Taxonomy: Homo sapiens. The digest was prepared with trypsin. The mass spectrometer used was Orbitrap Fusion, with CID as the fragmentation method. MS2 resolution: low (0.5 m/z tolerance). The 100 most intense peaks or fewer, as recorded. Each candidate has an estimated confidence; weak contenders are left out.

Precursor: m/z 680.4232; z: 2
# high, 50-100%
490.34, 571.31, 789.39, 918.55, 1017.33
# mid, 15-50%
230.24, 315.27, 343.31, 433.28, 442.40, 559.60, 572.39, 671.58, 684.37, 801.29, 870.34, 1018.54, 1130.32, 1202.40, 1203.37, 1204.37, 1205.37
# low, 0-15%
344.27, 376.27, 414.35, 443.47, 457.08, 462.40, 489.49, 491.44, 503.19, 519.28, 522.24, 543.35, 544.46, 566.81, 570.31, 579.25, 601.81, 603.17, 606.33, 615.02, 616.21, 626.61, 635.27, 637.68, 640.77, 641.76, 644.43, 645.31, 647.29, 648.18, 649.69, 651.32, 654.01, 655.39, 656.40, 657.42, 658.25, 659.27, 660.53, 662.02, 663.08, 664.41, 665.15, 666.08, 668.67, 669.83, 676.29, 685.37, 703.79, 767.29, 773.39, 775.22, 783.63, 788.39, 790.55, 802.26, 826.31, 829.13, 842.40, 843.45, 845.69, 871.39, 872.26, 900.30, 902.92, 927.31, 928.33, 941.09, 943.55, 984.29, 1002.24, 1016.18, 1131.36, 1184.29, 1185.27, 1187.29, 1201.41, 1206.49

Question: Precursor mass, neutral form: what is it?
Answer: 1358.832 Da, where the mass equals 2 times (m/z − 1.00728).

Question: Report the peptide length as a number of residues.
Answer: Residue count: 8.

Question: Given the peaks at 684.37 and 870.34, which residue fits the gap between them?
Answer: The gap equals 185.97 and corresponds to tryptophan (W), which has a residue mass of 186.08.

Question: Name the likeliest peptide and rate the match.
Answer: (tmt)-LVELWGGK(tmt) - 99%

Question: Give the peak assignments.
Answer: 376.27 = y1 | 433.28 = y2 | 490.34 = y3 | 676.29 = y4 | 789.39 = y5 | 918.55 = y6 | 1017.33 = y7 | 343.31 = b1 | 442.40 = b2 | 571.31 = b3 | 684.37 = b4 | 870.34 = b5 | 927.31 = b6 | 659.27 = y4-NH3 | 315.27 = a1 | 414.35 = a2 | 543.35 = a3 | 656.40 = a4 | 671.58 = precursor-H2O²⁺ | 443.47 = b2 13C | 491.44 = y3 13C | 572.39 = b3 13C | 685.37 = b4 13C | 790.55 = y5 13C | 871.39 = b5 13C | 928.33 = b6 13C